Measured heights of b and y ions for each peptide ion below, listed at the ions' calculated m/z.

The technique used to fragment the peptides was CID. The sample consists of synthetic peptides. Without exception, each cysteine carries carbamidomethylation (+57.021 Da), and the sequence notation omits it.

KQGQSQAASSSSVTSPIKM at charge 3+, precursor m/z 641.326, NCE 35
257.1608 1 b2+
265.1401 1 b5++
278.1533 11 y2+
288.1647 1 y5++
314.1823 2 b3+
329.1694 2 b6++
388.2227 2 y7++
391.2374 2 y3+
400.2065 3 b8++
442.2408 3 b4+
443.7225 1 b9++
475.2548 3 y9++
487.2385 5 b10++
488.2901 15 y4+
518.7708 2 y10++
529.2729 4 b5+
530.7545 6 b11++
562.2868 4 y11++
574.2706 7 b12++
575.3221 34 y5+
597.8054 7 y12++
623.8047 52 b13++
633.3239 52 y13++
657.3315 3 b6+
674.3286 21 b14++
676.3698 16 y6+
697.3532 1 y14++
717.8446 22 b15++
728.3686 4 b7+
766.3710 3 b16++
775.4382 8 y7+
799.4057 6 b8+
804.8985 7 y16++
822.9130 100 b17++
862.4703 10 y8+
886.9605 92 b18++
897.4385 7 y18++
949.5023 6 y9+
973.4697 1 b10+
1036.5343 2 y10+
1060.5018 1 b11+
1123.5664 1 y11+
1194.6035 1 y12+
1265.6406 1 y13+
1434.6819 1 b15+

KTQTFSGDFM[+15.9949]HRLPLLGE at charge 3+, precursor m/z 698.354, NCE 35
205.0819 3 y2+
230.1317 2 b4++
230.1499 2 b2+
318.1660 8 y3+
347.1819 1 b6++
358.2085 1 b3+
399.2476 1 y7++
431.2500 2 y4+
433.2061 1 b8++
459.2562 2 b4+
467.7771 5 y8++
528.3028 29 y5+
541.2948 5 y9++
580.2581 2 b10++
606.3246 8 b5+
614.8290 37 y10++
641.3868 19 y6+
648.7875 29 b11++
700.8532 1 y12++
726.8381 22 b12++
744.3692 7 y13++
750.3781 2 b7+
783.3801 64 b13++
797.4880 11 y7+
817.9034 11 y14++
831.9065 6 b14++
865.4050 25 b8+
868.4272 16 y15++
888.4485 83 b15++
932.4565 12 y16++
934.5469 14 y8+
944.9905 70 b16++
973.5013 49 b17++
982.9803 100 y17++
1012.4734 5 b9+
1081.5823 2 y9+
1159.5088 2 b10+
1228.6506 1 y10+
1296.5677 1 b11+
1343.6776 1 y11+
1400.6991 1 y12+
1452.6688 1 b12+
1487.7311 1 y13+

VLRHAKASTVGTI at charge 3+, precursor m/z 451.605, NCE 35
132.1019 3 y1+
185.1341 1 b3++
213.1598 1 b2+
233.1496 4 y2+
253.6635 1 b4++
289.1821 1 b5++
290.1711 3 y3+
353.2296 7 b6++
369.2609 1 b3+
388.7292 3 y8++
388.7481 3 b7++
389.2395 3 y4+
424.2478 1 y9++
432.2641 2 b8++
482.7880 6 b9++
490.2871 1 y5+
506.3198 3 b4+
532.3222 78 b10++
570.8278 1 y11++
577.3192 4 y6+
577.3569 4 b5+
611.3568 100 b12++
627.3699 1 y12++
648.3563 1 y7+
705.4518 1 b6+
776.4512 1 y8+
776.4890 1 b7+
847.4883 1 y9+
863.5210 1 b8+
964.5687 1 b9+

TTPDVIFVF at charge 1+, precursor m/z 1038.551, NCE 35
300.1554 1 b3+
412.2231 1 y3+
415.1823 1 b4+
514.2507 7 b5+
525.3071 4 y4+
624.3755 1 y5+
627.3348 15 b6+
739.4025 6 y6+
774.4033 24 b7+
836.4553 36 y7+
873.4716 100 b8+
937.5029 1 y8+

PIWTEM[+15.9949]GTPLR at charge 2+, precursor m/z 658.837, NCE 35
211.1441 10 b2+
272.1661 1 y5++
288.2030 2 y2+
385.2558 50 y3+
397.2234 12 b3+
410.2051 1 y7++
460.7289 1 y8++
486.3035 7 y4+
498.2711 9 b4+
543.3250 22 y5+
553.7686 34 y9++
610.3106 4 y10++
627.3137 26 b5+
690.3604 25 y6+
774.3491 7 b6+
819.4029 24 y7+
831.3705 2 b7+
920.4506 48 y8+
932.4182 21 b8+
1029.4709 1 b9+
1106.5299 100 y9+
1142.5551 6 b10+
1219.6140 3 y10+